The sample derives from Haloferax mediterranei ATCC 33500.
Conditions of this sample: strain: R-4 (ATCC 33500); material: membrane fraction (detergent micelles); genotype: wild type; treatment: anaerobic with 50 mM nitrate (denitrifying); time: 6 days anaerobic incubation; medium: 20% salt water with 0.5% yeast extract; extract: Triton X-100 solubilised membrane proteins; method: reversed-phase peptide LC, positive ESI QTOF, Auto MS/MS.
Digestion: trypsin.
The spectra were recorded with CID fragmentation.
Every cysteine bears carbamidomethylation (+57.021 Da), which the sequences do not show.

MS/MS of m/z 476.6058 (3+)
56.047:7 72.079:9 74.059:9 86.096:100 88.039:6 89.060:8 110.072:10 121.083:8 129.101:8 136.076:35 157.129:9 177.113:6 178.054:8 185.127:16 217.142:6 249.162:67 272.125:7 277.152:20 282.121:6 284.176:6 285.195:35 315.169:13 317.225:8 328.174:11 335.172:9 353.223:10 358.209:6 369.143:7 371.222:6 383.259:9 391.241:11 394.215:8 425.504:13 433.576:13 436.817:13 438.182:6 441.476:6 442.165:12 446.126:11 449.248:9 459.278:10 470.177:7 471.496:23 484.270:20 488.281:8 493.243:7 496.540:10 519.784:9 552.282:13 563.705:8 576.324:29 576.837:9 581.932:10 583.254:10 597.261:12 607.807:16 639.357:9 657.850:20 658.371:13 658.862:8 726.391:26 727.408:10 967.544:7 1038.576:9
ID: LYIAAGISGAVQHK
Assignment confidence: 99%
Molecular formula: C65H106N18O18
Precursor error: +1.6 ppm
Share of listed intensity explained: 48%
Cleavages seen: 8 of 13
Protein match: Electron transfer flavoprotein alpha subunit (etfA1, I3R858)
Organism: Haloferax mediterranei
Precursor neutral mass: 1426.796 Da
Residues whose order the peaks leave open: A5-I7, G9-Q12
Assignments: 86.096 is imm(L/I), 249.162 is a2, 136.076 is imm(Y), 576.324 is y12++, 726.391 is y7, 657.850 is y13++, 277.152 is b2, 484.270 is y10++, 185.127 is int IA, 315.169 is int GISG, 110.072 is imm(H), 519.784 is y11++, 72.079 is imm(V), 639.357 is y6, 1038.576 is y11, 74.059 is y1++, 129.101 is y1-H2O, 967.544 is y10, 284.176 is y2